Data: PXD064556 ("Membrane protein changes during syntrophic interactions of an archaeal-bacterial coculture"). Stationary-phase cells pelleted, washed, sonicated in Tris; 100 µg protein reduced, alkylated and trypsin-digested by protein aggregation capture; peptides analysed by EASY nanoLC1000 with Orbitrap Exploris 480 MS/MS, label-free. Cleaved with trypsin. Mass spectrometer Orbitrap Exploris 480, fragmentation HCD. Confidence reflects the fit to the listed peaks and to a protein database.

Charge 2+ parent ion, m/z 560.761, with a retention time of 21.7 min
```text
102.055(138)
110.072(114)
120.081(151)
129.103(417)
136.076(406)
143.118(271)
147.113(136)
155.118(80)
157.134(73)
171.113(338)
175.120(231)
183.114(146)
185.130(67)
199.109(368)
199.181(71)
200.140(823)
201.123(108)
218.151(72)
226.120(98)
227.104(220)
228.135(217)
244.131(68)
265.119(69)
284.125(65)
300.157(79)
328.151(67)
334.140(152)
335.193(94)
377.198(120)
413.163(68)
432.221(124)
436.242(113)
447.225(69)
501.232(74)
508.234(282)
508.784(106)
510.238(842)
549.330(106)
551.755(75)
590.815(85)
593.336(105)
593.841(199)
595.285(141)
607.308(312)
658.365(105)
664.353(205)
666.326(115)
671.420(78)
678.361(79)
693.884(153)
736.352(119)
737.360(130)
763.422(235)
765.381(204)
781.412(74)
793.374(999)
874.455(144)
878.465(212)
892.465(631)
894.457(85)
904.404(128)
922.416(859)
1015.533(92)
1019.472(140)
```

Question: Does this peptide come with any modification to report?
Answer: No, none to report.

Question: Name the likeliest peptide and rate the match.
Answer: TPEGEVMAMR (confidence 99%)

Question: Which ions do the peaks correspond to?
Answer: 102.055 (immonium E), 171.113 (a2), 175.120 (y1), 199.109 (b2), 284.125 (int. PEG), 300.157 (a3), 328.151 (b3), 377.198 (y3), 501.232 (y9-H2O²⁺), 508.234 (y4), 510.238 (y9²⁺), 551.755 (prec-H2O²⁺), 607.308 (y5), 736.352 (y6), 793.374 (y7), 904.404 (y8-H2O), 922.416 (y8), 1019.472 (y9)
Apparently also in the isolation window: NIEVDLTTSK (2+, m/z 560.30): 147.113 (y1), 228.135 (b2), 335.193 (y3), 436.242 (y4), 549.330 (y5), 664.353 (y6), 763.422 (y7), 892.465 (y8)